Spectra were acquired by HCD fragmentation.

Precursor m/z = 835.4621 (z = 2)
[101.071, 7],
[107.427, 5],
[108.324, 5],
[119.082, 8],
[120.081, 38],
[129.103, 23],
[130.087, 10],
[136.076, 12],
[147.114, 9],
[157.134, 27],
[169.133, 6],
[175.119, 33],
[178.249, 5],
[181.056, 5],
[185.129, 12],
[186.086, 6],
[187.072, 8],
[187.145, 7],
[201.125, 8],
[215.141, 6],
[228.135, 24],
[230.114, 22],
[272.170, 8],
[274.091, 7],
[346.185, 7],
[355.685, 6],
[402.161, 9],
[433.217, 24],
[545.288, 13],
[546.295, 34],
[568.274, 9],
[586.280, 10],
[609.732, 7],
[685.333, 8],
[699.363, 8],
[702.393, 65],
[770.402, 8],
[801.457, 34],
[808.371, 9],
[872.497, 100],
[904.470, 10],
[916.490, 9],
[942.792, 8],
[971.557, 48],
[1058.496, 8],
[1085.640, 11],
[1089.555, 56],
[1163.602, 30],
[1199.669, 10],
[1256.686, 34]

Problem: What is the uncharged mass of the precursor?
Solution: Multiplying (m/z − 1.00728) by 2 gives a neutral mass of 1668.910 Da.

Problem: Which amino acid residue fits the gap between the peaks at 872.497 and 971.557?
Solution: The interval measures 99.060 and matches valine (V), residue mass 99.068.

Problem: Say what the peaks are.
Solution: 175.119 is y1+, 346.185 is y3+, 433.217 is y4+, 546.295 is y5+, 702.393 is y7+, 801.457 is y8+, 872.497 is y9+, 971.557 is y10+, 1199.669 is y12+, 1256.686 is y13+, 185.129 is b2+, 586.280 is b6+, 699.363 is b7+, 568.274 is b6-H2O+, 157.134 is a2+, 186.086 is internal-QG, 187.145 is internal-IT-CO, 201.125 is internal-LS, 215.141 is internal-IT, 228.135 is internal-AVG, 230.114 is internal-TQ, 402.161 is internal-TQGD, 101.071 is Imm-Q

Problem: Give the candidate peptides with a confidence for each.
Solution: AITQGDLVAVGVLSGNR, probability 0.99

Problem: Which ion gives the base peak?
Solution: You are looking at y9+ at m/z 872.497, which corresponds to the last 9 residues (AVGVLSGNR), charge 1+.

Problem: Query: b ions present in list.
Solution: b2, b6 and b7.